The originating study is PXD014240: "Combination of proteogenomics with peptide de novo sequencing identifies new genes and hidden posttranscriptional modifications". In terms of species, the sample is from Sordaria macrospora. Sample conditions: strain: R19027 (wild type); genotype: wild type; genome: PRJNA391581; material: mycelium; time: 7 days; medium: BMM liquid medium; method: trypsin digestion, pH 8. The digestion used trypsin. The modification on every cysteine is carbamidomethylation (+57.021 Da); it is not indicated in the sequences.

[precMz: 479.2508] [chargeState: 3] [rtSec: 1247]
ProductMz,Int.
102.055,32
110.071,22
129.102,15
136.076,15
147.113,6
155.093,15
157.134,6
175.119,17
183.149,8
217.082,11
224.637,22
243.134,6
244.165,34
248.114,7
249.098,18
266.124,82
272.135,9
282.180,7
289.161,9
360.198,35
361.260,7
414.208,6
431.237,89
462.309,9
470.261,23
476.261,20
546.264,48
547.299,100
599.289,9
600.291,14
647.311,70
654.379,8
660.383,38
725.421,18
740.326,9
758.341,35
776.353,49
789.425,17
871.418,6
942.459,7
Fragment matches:
- 102.055: immonium E
- 110.071: immonium H
- 175.119: y1
- 217.082: int. TD
- 243.134: int. IE
- 248.114: b2-H2O
- 249.098: b2-NH3
- 266.124: b2
- 272.135: y2-NH3
- 282.180: int. PIA
- 289.161: y2
- 360.198: y3
- 414.208: y4-NH3
- 431.237: y4
- 476.261: b4
- 546.264: y5
- 547.299: b5
- 647.311: y6
- 660.383: b6
- 758.341: y7-H2O
- 776.353: y7
- 789.425: b7
- 942.459: y9-H2O
Top hit: HQPIAIETDAANR - 90%
Modified residues: none
Chemical formula: C60H98N20O21
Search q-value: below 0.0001
Protein match: Uncharacterized protein (SMACR_04504, A0A8S9A058)
Residues: 126-138
Observed mass: 1434.731 Da